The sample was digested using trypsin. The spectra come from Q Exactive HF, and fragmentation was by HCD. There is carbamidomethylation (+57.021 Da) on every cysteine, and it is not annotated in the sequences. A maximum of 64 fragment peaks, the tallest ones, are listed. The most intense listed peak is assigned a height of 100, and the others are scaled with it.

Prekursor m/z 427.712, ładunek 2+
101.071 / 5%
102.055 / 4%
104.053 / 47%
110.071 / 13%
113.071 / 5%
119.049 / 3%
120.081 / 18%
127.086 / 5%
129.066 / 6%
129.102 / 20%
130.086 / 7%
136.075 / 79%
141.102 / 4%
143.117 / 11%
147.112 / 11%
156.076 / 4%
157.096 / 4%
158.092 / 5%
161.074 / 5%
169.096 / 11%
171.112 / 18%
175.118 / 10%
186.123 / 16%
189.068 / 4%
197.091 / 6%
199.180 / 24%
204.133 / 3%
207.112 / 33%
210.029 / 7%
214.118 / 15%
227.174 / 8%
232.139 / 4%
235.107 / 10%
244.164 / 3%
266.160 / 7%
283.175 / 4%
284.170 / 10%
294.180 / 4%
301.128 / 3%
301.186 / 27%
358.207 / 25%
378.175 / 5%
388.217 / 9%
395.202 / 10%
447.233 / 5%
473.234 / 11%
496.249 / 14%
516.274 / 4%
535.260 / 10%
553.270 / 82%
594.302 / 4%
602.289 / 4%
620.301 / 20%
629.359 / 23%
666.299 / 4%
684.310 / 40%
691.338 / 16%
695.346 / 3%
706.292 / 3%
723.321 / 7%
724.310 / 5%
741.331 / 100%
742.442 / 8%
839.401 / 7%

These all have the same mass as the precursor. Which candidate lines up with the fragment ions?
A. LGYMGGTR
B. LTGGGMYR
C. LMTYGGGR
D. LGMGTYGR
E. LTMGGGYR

Candidate D, LGMGTYGR. Looking at matched b and y ions, we get 4 for A, 2 for B, 3 for C, 8 for D and 3 for E.

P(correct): 0.99
Annotated peaks: 741.331 (y7), 553.270 (y5), 136.075 (imm(Y)), 104.053 (imm(M)), 684.310 (y6), 171.112 (b2), 496.249 (y4), 143.117 (a2), 395.202 (y3), 535.260 (y5-H2O), 175.118 (y1), 723.321 (y7-H2O), 158.092 (y1-NH3), 378.175 (y3-NH3), 161.074 (internal GM-CO), 724.310 (y7-NH3), 232.139 (y2), 666.299 (y6-H2O), 189.068 (internal GM)